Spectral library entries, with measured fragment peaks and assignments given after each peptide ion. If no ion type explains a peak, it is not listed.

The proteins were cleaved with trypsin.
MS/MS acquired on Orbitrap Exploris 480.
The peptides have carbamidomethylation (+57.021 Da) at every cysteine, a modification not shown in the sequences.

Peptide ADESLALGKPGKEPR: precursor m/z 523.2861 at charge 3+
102.05 21 imm(E)
159.08 20 a_2+
175.12 20 y_1+
187.07 40 b_2+
272.17 41 y_2+
342.19 13 y_6++
434.75 14 y_8++
491.30 20 y_9++
526.82 29 y_10++
583.36 13 y_11++
626.87 20 y_12++
683.38 100 y_6+
868.50 31 y_8+
981.58 13 y_9+
ID confidence: 99%

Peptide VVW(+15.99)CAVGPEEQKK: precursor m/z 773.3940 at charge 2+
101.07 12 imm(Q)
129.10 54 y_1-H2O+
130.09 9 y_1-NH3+
147.11 17 y_1+
171.15 36 a_2+
199.14 14 b_2+
275.21 8 y_2+
331.14 9 internal CAV
401.22 16 b_3+
434.15 15 internal W(+15.99)CA
532.31 12 y_4+
533.22 16 internal VW(+15.99)CA
632.29 16 b_5+
665.32 43 y_11-H2O++
674.32 34 y_11++
758.40 27 y_6+
815.42 100 y_7+
914.49 46 y_8+
985.53 50 y_9+
1145.56 44 y_10+
1347.63 19 y_11+
ID confidence: 90%